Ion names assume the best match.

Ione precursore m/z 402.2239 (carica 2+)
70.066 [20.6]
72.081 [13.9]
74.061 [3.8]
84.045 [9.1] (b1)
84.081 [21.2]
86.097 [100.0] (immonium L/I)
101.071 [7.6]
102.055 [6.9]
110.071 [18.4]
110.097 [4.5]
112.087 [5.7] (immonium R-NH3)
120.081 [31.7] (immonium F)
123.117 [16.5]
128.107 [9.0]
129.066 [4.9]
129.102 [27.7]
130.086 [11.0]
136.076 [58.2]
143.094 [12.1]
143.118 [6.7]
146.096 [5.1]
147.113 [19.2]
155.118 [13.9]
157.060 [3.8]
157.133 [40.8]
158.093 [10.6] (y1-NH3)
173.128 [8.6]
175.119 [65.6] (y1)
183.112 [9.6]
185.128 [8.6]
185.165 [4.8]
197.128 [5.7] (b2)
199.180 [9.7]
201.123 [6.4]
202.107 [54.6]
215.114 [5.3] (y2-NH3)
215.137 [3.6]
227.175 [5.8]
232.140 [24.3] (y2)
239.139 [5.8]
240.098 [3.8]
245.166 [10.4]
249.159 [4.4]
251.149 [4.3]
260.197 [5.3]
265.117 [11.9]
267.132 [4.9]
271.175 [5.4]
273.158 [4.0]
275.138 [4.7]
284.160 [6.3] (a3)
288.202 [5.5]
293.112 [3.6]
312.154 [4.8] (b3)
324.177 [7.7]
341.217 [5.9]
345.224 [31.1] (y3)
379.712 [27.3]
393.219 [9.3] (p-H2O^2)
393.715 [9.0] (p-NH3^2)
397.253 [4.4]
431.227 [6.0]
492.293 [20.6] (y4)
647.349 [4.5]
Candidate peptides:
1. [Delta:H(2)C(2)]-GIDFIGR, probability 85%
Calculated monoisotopic mass: 802.4337 Da
Matched intensity: 37%
Backbone bonds with an ion: 6 of 6
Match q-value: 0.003
Precursor neutral mass: 802.433 Da
Stretches of unproven order: none

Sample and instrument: The sample originates from Mus musculus. Conditions of this sample: strain: C57BL/6; material: jejunum enterocytes. Proteins were cut into peptides with trypsin. The peptide ions were fragmented by HCD.